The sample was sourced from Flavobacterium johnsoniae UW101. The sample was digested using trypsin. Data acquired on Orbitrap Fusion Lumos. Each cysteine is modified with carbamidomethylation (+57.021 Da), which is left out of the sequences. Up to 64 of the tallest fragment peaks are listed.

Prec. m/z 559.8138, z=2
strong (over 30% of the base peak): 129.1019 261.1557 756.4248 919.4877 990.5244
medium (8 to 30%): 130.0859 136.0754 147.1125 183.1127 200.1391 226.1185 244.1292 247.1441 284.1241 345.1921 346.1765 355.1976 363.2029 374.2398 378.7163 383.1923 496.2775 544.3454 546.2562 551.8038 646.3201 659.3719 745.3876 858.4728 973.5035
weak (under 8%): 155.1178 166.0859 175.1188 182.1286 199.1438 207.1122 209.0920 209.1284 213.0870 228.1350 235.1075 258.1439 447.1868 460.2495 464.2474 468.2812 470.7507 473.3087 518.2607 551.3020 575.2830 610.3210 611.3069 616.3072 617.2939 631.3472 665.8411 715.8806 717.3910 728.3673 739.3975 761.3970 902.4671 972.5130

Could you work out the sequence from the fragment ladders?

From precursor m/z 559.8138 and charge 2+, the neutral mass comes to 1117.613 Da.

y series read C-terminus first; origin at water plus a proton (19.018):
y1 147.1125: +128.0947 = K
y2 261.1557: +114.0432 = N
y3 374.2398: +113.0841 = L/I
y4 473.3087: +99.0689 = V
y5 544.3454: +71.0367 = A
y6 659.3719: +115.0265 = D
y7 756.4248: +97.0529 = P
y8 919.4877: +163.0629 = Y
y9 990.5244: +71.0367 = A
Beyond the last y ion, up to the whole peptide (MH+): 128.10 = K

We read the b series from the N-terminus, starting from a proton (1.007):
b2 200.1391: +199.1318 = a gap that fits A + K (order open)
b3 363.2029: +163.0638 = Y
b5 575.2830: +212.0801 = a gap that fits D + P (order open)
b6 646.3201: +71.0371 = A
b7 745.3876: +99.0675 = V
b8 858.4728: +113.0852 = L/I
b9 972.5130: +114.0402 = N
Remaining mass between the last b ion and MH+ - H2O: 128.10 = K

Match: KAYPDAVLNK, calculated mass 1117.613 Da. The mass differences alone cannot distinguish L from I.

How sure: 99%
Identified fragments:
129.1019 → y1-H2O
130.0859 → y1-NH3
136.0754 → Y immonium
147.1125 → y1
182.1286 → b2-H2O
183.1127 → b2-NH3
200.1391 → b2
207.1122 → AY-CO internal
213.0870 → PD internal
228.1350 → LN internal
235.1075 → AY internal
244.1292 → y2-NH3
261.1557 → y2
284.1241 → PDA internal
345.1921 → b3-H2O
346.1765 → b3-NH3
363.2029 → b3
374.2398 → y3
378.7163 → y7^2
383.1923 → PDAV internal
447.1868 → AYPD internal
473.3087 → y4
496.2775 → PDAVL internal
544.3454 → y5
551.3020 → prec-NH3^2
551.8038 → prec-NH3^2 M+1
575.2830 → b5
610.3210 → PDAVLN internal
646.3201 → b6
659.3719 → y6
717.3910 → a7
728.3673 → b7-NH3
739.3975 → y7-NH3
745.3876 → b7
756.4248 → y7
858.4728 → b8
902.4671 → y8-NH3
919.4877 → y8
972.5130 → b9
973.5035 → y9-NH3
990.5244 → y9